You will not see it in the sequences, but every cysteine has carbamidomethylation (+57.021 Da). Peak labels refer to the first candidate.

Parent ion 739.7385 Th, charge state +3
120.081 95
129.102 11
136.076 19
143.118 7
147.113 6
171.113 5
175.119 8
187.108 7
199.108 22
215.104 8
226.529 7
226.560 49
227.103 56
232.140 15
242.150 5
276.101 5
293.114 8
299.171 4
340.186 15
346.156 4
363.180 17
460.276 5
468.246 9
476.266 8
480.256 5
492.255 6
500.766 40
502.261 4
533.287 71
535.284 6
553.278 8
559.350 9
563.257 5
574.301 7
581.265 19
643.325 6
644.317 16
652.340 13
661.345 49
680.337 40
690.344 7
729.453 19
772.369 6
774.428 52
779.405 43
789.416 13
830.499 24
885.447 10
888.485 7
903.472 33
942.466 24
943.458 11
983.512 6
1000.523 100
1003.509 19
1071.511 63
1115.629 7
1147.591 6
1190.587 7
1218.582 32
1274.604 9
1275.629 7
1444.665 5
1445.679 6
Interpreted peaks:
immonium F: 120.081
y8: 830.499
b9: 1003.509
y7: 729.453
b7: 789.416
y1-H2O: 129.102
y5: 559.350
y11: 1115.629
b6: 690.344
b8: 888.485
y1: 147.113
y4: 460.276
b9++: 502.261
Proposed peptide: KVFEGEVVDVDGLTGIVDVVK, probability 99%
Modified residues: none; Bond coverage: 10 of 20; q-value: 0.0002; Source protein: Mechanosensitive ion channel family protein (CBS1_05145, A0ABX5QRU7)
Further peaks fit a co-eluting peptide: ADIGSHVVYEFPELQGIMGR, charge 3, m/z 740.04; its peaks: y1 175.119, y2 232.140, y3 363.180, y4 476.266, y5 533.287, b6 581.265, y6 661.345, b7 680.337, y7 774.428, b8 779.405, y8 903.472, b9 942.466, y9 1000.523, b10 1071.511, y10 1147.591, b11 1218.582

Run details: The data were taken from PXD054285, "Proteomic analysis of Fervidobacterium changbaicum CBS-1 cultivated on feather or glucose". The sample analysed here came from Fervidobacterium changbaicum. Sample conditions: strain: CBS-1; genome: CP026721. Digestion: trypsin. The measurements were made on Orbitrap Exploris 480.